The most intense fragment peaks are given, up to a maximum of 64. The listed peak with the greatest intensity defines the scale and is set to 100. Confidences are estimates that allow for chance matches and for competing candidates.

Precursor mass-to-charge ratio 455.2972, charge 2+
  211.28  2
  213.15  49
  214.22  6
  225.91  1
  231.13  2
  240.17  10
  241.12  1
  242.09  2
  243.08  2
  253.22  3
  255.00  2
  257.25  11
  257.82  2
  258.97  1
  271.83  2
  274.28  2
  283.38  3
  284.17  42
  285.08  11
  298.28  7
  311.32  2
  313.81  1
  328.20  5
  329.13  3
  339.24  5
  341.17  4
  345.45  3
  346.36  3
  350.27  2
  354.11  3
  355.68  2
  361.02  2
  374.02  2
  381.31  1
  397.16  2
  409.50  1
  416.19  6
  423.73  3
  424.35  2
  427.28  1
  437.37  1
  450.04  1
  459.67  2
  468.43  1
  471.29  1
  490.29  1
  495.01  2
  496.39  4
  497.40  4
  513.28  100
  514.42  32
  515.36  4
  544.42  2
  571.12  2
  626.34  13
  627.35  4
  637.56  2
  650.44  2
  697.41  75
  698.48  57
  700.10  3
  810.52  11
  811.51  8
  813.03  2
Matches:
1) VLALPAAVR (prob. 99%)
Mods: none | Precursor error: -1.0 ppm | Matched intensity: 63% | Backbone bonds with an ion: 5 of 8 | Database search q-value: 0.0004 | Neutral mass: 908.580 Da | Order not fixed by the main ion series: A6-R9
Assignments:
b(2)	213.15
y(5)^2+	257.25
b(3)	284.17
y(3)-NH3	328.20
y(4)	416.19
y(5)	513.28
y(5) isotope	514.42
y(6)	626.34
y(6) isotope	627.35
y(7)	697.41
y(8)	810.52

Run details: The sample is from Arabidopsis thaliana. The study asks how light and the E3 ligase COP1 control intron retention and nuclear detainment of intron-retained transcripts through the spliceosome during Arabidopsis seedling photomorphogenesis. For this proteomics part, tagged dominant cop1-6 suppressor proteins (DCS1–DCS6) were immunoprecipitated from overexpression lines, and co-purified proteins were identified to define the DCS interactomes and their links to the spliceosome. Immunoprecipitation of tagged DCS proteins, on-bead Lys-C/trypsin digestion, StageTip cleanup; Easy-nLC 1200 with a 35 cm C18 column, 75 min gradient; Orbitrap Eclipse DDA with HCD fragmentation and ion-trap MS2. Conditions of this sample: genotype: DCS6 overexpression (YFP tag); treatment: immunoprecipitation bait DCS6 (YFP tag). Proteins were digested with trypsin. The method of fragmentation was HCD. The fragment scans are low resolution (about ±0.5 m/z).